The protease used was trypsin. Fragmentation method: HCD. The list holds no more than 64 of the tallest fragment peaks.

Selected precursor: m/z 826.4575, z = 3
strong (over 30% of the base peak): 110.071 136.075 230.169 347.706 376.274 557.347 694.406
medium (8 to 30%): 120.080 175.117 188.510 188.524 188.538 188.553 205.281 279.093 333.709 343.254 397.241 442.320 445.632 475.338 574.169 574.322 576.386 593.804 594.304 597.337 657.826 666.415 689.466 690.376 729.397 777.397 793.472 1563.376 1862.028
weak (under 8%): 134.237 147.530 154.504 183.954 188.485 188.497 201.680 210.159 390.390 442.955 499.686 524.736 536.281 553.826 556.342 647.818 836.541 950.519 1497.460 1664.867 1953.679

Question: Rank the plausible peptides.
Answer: (+229.16)-LVDHVYDDQVIDFLTVK(+229.16)
Assignment confidence: 99%

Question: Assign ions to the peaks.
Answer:
y1: 376.27
y2: 475.34
y3: 576.39
y4: 689.47
y5: 836.54
b1: 343.25
b2: 442.32
b3: 557.35
b4: 694.41
b4^2+: 347.71
b5: 793.47
b5^2+: 397.24
b7^2+: 536.28
b8^2+: 593.80
b9^2+: 657.83
a4: 666.42
YD internal: 279.09
imm. H: 110.07
imm. F: 120.08
imm. Y: 136.08
cleaved tag: 230.17
b8^2+ isotope: 594.30

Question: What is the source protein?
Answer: Dolichyl-diphosphooligosaccharide--protein glycosyltransferase subunit 1 (RPN1, A0A671VF76), residues 352 to 368.